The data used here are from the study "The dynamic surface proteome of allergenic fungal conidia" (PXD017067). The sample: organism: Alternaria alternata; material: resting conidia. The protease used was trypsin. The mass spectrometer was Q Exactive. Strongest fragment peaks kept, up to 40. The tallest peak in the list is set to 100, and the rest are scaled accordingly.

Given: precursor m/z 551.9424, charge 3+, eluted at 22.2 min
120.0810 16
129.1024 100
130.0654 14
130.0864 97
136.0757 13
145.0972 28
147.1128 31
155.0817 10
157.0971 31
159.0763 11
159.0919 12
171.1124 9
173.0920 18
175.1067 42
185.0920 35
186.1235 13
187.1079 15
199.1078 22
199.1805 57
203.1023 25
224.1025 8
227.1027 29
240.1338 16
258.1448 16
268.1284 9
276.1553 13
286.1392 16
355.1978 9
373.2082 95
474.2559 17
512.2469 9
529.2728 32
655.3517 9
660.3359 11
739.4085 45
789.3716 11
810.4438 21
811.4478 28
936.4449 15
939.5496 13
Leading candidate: TTTATGGKFEWTPEK - near certain, 99%
Mods: none; Mass error: +0.5 ppm; Intensity explained: 70%; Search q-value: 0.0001; Cleavage: one end was not made by the enzyme; Order not fixed by the main ion series: T3-K8
Fragment assignments: 129.10 y(1)-H2O, 130.09 y(1)-NH3, 373.21 y(3), 175.11 a(2), 185.09 b(2)-H2O, 147.11 y(1), 227.10 internal PE, 145.10 internal TA-CO, 203.10 b(2), 199.11 internal TP, 173.09 internal TA, 474.26 y(4), 120.08 F immonium, 286.14 b(3)-H2O, 258.14 y(2)-H2O, 936.44 y(7), 187.11 y(3)^2, 186.12 internal GK, 276.16 y(2), 159.09 W immonium, 660.34 y(5), 789.37 y(6), 159.08 internal TG, 155.08 internal TA-H2O, 355.20 y(3)-H2O, 171.11 internal TP-CO